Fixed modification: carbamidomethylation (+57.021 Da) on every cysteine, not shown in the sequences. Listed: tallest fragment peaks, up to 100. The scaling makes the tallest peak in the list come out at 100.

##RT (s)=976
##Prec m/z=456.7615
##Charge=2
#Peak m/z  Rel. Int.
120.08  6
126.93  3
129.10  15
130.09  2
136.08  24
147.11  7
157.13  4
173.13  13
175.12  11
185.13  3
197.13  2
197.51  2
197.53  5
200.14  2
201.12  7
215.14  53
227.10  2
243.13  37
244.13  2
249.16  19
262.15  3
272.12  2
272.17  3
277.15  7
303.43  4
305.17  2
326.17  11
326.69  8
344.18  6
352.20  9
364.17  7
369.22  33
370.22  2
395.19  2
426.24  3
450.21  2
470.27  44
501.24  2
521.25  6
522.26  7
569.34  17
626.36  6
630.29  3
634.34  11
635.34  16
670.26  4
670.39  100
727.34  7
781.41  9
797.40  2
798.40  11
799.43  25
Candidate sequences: {"IETVTPPR": "99%"}
Chemical formula: C40H69N11O13
Precursor error: +0.9 ppm
Explained intensity: 65%
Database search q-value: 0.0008
Precursor neutral mass: 911.508 Da
Interpreted peaks: int TV-CO = 173.13, y1 = 175.12, int TV = 201.12, a2 = 215.14, b2 = 243.13, y2 = 272.17, b3-H2O = 326.17, y6-H2O^2 = 326.69, b3 = 344.18, y3-NH3 = 352.20, y3 = 369.22, y4 = 470.27, y5 = 569.34, y6 = 670.39, y7-H2O = 781.41, y7 = 799.43

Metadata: Protein digestion was performed with trypsin. Spectra were acquired by HCD fragmentation.